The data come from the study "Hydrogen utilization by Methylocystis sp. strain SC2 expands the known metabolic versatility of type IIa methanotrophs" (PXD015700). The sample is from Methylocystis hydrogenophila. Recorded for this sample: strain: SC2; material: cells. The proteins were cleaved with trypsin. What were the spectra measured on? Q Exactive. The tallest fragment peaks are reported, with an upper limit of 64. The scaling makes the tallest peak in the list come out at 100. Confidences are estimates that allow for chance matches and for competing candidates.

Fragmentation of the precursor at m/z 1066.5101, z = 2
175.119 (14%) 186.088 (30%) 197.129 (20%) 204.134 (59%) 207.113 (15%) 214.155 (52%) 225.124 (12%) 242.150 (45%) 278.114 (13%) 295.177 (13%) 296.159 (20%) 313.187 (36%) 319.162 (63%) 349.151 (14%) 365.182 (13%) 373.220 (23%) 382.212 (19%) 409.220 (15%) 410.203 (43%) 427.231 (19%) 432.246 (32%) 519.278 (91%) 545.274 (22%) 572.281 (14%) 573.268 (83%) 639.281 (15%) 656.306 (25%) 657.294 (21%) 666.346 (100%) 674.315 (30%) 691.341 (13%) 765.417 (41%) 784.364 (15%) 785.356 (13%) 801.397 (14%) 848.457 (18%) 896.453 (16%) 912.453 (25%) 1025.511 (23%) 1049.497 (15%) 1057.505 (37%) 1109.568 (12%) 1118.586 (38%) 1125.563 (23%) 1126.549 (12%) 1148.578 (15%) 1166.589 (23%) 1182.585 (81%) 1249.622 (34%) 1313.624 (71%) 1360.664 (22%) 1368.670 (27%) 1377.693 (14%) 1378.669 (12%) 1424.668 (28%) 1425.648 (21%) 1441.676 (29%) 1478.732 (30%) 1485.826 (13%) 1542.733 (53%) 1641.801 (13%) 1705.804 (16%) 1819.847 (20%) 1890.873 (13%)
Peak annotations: 204.134 (y2); 319.162 (y3); 432.246 (y4); 519.278 (y5); 666.346 (y6); 765.417 (y7); 912.453 (y8); 1125.563 (y11); 1182.585 (y12); 1313.624 (y13); 1441.676 (y14); 1542.733 (y15); 1705.804 (y16); 1819.847 (y17); 1890.873 (y18); 242.150 (b2); 313.187 (b3); 427.231 (b4); 691.341 (b6); 848.457 (y8-CH4SO); 1118.586 (y12-CH4SO); 1249.622 (y13-CH4SO); 1377.693 (y14-CH4SO); 1424.668 (y14-NH3); 1478.732 (y15-CH4SO); 1641.801 (y16-CH4SO); 225.124 (b2-NH3); 295.177 (b3-H2O); 296.159 (b3-NH3); 409.220 (b4-H2O); 410.203 (b4-NH3); 572.281 (b5-H2O); 573.268 (b5-NH3); 674.315 (b6-NH3); 801.397 (b7-H2O); 214.155 (a2); 1057.505 (prec-H2O^2+); 186.088 (internal AN); 278.114 (internal NY); 349.151 (internal ANY)
Sequence: QLANYTQMGGGVM(ox)VFSLDGK - 70%; QLANYTQM(ox)GGGVMVFSLDGK - 30%